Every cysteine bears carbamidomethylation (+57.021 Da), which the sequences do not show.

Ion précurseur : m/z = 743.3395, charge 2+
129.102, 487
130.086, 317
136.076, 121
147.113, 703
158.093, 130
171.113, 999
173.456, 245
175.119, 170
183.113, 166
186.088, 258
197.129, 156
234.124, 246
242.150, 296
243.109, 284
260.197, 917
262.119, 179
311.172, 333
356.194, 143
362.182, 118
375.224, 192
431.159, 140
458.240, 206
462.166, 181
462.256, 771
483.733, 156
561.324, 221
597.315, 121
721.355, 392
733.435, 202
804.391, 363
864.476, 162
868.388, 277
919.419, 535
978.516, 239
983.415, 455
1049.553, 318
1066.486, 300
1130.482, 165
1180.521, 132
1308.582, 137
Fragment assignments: y1 +K (147.113), y2 +I (260.197), y3 +D (375.224), y4 +S (462.256), y5 +V (561.324), y6 +C (721.355), y7 +M[+15.9949] (868.388), y8 +D (983.415), y9 +F (1130.482), b2 +IG (171.113), b3 +A (242.150), b4 +N (356.194), y1-H2O (129.102), y1-NH3 (130.086), y7-CH4SO (804.391), y8-CH4SO (919.419), y9-CH4SO (1066.486), y12-CH4SO (1308.582), AN-CO internal (158.093), AN internal (186.088), NF-CO internal (234.124), GAN internal (243.109), NF internal (262.119), CVSD internal (462.166)
Match: IGANFDM[+15.9949]CVSDIK
Reliability: high
Molecular formula: C62H100N16O22S2
Error: +0.3 ppm
Cleavages seen: 11 of 12
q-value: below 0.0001
From protein: Elongation factor G (fusA, Q8R602)
Protein's organism: Fusobacterium nucleatum
Neutral mass: 1484.664 Da
Order not shown by the fragments: I1-G2

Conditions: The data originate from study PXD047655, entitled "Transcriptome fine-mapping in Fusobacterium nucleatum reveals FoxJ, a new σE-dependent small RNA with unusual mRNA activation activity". Sample origin: Fusobacterium nucleatum subsp. nucleatum ATCC 23726. Digest: trypsin. Precursors were fragmented using HCD; instrument: Orbitrap Fusion.